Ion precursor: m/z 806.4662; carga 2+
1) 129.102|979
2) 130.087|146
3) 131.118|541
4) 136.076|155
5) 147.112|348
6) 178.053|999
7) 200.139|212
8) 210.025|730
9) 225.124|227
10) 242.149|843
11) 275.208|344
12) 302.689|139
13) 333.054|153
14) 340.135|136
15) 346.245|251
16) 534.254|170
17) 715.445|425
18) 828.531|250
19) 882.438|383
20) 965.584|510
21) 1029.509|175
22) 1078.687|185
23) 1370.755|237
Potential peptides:
1. LQYELHLLQQAKK 99%
Modifications: none | Monoisotopic mass: 1610.9144 Da | Error: +2.1 ppm | Explained intensity: 62% | Backbone bonds with an ion: 8 of 12 | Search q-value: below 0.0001 | Protein match: Uncharacterized protein (LtaPh_3028900, A0A640KMF6) | Location: 122-134 | Order not shown by the fragments: L1-Q2, Y3-E4, L8-Q10
Assignments: {"y1-H2O": 129.102, "y1-NH3": 130.087, "Imm-Y": 136.076, "y1": 147.112, "int. AK": 200.139, "b2-NH3": 225.124, "b2": 242.149, "y2": 275.208, "y3": 346.245, "b4": 534.254, "y6": 715.445, "y7": 828.531, "y8": 965.584, "y9": 1078.687, "y11": 1370.755}

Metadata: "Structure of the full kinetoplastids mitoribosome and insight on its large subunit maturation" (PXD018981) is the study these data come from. Organisms in this study: Leishmania tarentolae and Trypanosoma cruzi cruzi. The proteins were cleaved with trypsin. Instrument = Q Exactive; fragmentation = HCD.